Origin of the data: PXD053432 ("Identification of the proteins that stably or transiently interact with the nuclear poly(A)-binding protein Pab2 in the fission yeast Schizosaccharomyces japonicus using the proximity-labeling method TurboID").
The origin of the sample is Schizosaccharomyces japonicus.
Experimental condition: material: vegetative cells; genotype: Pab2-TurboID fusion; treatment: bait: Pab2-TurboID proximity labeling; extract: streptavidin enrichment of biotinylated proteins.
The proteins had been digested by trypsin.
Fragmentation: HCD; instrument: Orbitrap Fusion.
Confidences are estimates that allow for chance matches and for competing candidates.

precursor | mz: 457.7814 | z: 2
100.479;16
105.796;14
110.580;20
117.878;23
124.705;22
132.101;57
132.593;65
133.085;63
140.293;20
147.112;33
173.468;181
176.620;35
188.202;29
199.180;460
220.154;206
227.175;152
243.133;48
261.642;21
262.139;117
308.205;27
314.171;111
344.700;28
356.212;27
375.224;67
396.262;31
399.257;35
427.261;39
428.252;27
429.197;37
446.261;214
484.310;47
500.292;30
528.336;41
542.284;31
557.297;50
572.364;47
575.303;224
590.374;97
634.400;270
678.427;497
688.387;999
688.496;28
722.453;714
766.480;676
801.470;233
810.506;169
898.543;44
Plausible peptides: {"LLLEALDK": "99%"}
Modifications: none
Calculated monoisotopic mass: 913.5484 Da
Share of listed intensity explained: 44%
Bonds covered: 7 of 7
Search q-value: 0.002
From protein: Curved DNA-binding protein Cdb4 (cdb4, B6JVH1)
Position in protein: 61-68
Organism: Schizosaccharomyces japonicus
Residues whose order the peaks leave open: none
Marked peaks: y1 147.11 | y2 262.14 | y3 375.22 | y4 446.26 | y5 575.30 | y6 688.39 | y6^2 344.70 | y7 801.47 | b2 227.18 | y4-H2O 428.25 | y5-H2O 557.30 | a2 199.18 | LE internal 243.13 | LEA internal 314.17 | EALD internal 429.20